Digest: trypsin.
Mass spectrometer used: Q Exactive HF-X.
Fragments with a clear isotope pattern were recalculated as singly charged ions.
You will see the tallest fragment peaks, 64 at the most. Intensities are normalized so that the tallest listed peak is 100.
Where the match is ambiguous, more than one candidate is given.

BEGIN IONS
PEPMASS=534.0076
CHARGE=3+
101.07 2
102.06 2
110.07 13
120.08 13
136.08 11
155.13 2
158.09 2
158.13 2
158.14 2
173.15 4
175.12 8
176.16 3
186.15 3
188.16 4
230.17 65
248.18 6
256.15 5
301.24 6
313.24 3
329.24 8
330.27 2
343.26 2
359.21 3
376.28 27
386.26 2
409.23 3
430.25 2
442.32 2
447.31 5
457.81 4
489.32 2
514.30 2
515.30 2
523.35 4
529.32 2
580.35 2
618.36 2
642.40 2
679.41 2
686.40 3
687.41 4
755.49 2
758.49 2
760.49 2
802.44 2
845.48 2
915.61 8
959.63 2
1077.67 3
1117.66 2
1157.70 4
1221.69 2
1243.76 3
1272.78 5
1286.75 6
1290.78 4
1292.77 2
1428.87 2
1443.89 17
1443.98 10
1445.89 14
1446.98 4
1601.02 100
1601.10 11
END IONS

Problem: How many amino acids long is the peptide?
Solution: Its length is 7 residues.

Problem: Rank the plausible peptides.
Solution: {"[TMT6plex]-VLK[TMT6plex]DYFK[TMT6plex]": "98%"}

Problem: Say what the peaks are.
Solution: [(120.08, "imm(F)"), (136.08, "imm(Y)"), (230.17, "cleaved tag"), (301.24, "a(1)"), (329.24, "b(1)"), (376.28, "y(1)"), (442.32, "b(2)"), (457.81, "b(4)++"), (523.35, "y(2)"), (686.40, "y(3)"), (1077.67, "b(5)")]

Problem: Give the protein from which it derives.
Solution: Cysteine--tRNA ligase, cytoplasmic (CARS1, P49589), residues 80 to 86.